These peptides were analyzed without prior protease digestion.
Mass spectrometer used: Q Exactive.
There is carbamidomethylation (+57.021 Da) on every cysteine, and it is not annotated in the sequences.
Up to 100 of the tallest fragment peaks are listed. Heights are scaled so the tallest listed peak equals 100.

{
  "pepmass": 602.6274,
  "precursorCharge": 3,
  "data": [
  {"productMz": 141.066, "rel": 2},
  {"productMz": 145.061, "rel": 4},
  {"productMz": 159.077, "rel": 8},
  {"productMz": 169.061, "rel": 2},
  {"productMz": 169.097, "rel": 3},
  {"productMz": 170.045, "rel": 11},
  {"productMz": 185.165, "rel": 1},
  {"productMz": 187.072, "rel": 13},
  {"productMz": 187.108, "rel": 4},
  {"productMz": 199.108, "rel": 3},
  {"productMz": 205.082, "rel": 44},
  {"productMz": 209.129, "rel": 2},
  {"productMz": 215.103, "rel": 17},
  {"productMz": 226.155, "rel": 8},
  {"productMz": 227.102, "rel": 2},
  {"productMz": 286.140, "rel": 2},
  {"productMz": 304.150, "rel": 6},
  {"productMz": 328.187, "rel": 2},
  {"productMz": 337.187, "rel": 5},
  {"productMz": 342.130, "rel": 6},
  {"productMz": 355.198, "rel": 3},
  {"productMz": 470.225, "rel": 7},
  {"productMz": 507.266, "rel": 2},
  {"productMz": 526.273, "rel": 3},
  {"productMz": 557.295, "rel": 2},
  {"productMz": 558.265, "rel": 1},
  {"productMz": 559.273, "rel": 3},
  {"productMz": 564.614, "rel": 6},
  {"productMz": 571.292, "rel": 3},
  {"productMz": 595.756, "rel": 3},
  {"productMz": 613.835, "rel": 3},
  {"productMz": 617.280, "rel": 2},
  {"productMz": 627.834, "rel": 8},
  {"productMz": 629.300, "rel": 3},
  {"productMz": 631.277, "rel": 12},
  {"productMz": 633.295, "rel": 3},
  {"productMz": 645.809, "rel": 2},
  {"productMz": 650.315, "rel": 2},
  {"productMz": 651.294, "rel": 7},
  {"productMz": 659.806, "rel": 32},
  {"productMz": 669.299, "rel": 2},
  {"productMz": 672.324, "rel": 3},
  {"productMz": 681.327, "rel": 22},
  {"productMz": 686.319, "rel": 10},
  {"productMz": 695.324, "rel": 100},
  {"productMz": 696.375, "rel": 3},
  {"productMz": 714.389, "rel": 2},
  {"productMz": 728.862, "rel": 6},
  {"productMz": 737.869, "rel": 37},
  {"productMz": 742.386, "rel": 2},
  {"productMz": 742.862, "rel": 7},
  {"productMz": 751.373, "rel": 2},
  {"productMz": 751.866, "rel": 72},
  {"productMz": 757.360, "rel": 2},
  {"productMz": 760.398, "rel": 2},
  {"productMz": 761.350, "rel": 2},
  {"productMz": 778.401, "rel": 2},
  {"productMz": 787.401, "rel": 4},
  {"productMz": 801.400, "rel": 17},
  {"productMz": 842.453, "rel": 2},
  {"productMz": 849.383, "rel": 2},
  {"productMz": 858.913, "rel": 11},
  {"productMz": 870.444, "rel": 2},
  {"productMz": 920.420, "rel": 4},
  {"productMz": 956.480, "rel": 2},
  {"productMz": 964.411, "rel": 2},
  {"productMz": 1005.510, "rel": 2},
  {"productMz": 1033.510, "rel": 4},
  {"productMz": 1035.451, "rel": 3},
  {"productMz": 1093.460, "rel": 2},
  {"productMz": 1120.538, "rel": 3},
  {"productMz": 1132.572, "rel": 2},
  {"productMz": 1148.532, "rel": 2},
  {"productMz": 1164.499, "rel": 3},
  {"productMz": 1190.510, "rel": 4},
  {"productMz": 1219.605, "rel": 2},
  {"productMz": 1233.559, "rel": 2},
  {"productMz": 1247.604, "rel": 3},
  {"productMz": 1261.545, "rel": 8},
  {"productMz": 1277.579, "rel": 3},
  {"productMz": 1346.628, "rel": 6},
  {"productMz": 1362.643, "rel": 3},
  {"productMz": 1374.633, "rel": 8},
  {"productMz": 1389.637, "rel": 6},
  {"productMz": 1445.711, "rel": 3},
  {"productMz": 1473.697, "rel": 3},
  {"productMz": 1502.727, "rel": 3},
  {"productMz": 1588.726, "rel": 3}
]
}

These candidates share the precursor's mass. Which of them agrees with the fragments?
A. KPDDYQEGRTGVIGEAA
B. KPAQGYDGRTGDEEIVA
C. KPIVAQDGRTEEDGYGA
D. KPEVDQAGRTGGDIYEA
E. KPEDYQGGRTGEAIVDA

E = KPEDYQGGRTGEAIVDA. Matching b and y ions: 3 for A, 2 for B, 2 for C, 3 for D and 13 for E.

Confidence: 99%
Peak identities: 141.066 = int. TG-H2O, 159.077 = int. TG, 169.097 = b3-H2O^2, 187.072 = y2-H2O, 187.108 = int. VD-CO, 205.082 = y2, 209.129 = b2-NH3, 215.103 = int. VD, 226.155 = b2, 227.102 = b4-NH3^2, 286.140 = y3-H2O, 304.150 = y3, 328.187 = int. IVD, 337.187 = b3-H2O, 342.130 = int. PED, 355.198 = b3, 470.225 = b4, 558.265 = b10-NH3^2, 651.294 = b12-NH3^2, 659.806 = b12^2, 686.319 = b13-H2O^2, 695.324 = b13^2, 742.862 = b14-H2O^2, 751.866 = b14^2, 761.350 = b6, 801.400 = b15^2, 858.913 = b16^2, 1389.637 = b13, 1502.727 = b14